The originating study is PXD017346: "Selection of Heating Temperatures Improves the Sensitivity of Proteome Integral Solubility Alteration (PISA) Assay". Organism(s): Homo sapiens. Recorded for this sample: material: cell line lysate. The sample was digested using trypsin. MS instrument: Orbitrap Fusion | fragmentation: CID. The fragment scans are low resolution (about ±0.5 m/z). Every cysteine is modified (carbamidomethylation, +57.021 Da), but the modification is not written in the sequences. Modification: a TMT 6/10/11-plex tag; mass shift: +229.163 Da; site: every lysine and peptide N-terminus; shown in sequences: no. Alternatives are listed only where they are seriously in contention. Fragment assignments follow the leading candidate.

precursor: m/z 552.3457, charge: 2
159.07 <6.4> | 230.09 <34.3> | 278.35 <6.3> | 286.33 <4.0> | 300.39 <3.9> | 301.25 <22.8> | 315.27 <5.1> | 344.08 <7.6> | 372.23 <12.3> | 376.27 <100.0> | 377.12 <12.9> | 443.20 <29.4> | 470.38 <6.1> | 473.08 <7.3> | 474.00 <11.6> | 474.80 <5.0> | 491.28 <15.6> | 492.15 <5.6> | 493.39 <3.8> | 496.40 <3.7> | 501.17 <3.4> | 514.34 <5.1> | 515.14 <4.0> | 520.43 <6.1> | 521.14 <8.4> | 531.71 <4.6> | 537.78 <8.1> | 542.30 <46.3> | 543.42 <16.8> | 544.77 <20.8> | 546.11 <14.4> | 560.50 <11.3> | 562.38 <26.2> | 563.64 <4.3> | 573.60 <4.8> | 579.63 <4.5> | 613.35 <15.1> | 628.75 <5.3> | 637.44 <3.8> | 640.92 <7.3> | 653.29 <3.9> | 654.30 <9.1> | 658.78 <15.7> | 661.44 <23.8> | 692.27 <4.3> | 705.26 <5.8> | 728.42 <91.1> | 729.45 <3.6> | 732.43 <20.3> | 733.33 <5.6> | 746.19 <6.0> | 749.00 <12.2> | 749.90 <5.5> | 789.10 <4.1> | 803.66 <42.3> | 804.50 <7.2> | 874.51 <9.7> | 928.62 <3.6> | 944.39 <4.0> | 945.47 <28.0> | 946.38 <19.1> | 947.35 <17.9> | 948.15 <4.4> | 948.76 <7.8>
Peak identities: {"376.27": "y1", "491.28": "y2", "562.38": "y3", "661.44": "y4", "732.43": "y5", "803.66": "y6", "301.25": "b1", "372.23": "b2", "443.20": "b3", "542.30": "b4", "613.35": "b5", "728.42": "b6", "514.34": "a4", "377.12": "y1 iso1", "492.15": "y2 iso1", "729.45": "b6 iso1", "733.33": "y5 iso1", "804.50": "y6 iso1"}
Candidate: AAAVADK
Reliability: near certain
PTMs: only the fixed ones
Elemental formula: C43[13C]8H88N10[15N]2O14
Precursor mass error: +1.5 ppm
Intensity explained: 55%
Backbone bonds with an ion: 6 of 6
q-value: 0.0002